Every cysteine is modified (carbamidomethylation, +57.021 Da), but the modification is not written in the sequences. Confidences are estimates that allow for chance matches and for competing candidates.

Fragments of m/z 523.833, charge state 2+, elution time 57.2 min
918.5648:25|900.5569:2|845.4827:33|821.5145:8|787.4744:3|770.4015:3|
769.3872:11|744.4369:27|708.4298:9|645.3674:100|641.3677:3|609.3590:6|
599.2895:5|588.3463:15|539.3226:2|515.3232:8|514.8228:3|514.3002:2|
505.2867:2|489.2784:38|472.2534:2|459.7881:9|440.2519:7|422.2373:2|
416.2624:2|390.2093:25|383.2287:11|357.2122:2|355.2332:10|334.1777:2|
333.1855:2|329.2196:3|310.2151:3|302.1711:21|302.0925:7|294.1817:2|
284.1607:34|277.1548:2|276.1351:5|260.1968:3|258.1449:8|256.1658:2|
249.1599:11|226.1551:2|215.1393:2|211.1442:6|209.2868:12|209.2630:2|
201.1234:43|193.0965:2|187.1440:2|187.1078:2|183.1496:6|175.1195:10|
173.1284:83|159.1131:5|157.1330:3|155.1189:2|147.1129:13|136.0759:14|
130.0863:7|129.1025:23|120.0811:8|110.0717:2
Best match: KPIVYSVLK (99%)
Bond coverage: 6 of 8; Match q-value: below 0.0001; Protein match: Septation ring formation regulator EzrA (ezrA, A0A3Q8C978); Location: 373-381; Stretches of unproven order: Y5-V7
Annotation:
918.5648	y8
129.1025	y1-H2O
136.0759	imm Y
147.1129	y1
708.4298	y6
459.7881	y8^2+
515.3232	precursor-NH3^2+
821.5145	y7
130.0863	y1-NH3
609.3590	y5
211.1442	b4-NH3^2+
787.4744	b7
260.1968	y2
226.1551	b2
215.1393	y4-NH3^2+
900.5569	b8
Probably co-isolated: SLTVGVVGTGR (2+, m/z 523.30): y1 175.1195, b2 201.1234, b3 302.1711, y3 333.1855, y4 390.2093, y5 489.2784, y6 588.3463, y7 645.3674, y8 744.4369, y9 845.4827

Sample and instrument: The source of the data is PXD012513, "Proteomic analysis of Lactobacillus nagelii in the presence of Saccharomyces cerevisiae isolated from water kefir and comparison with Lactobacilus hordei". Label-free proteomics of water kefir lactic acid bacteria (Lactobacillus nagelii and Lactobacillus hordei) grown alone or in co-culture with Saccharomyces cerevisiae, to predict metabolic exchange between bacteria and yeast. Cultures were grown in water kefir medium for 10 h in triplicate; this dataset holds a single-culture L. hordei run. Enzymatic digestion was performed using trypsin. Instrument: Q Exactive HF (fragmentation by HCD).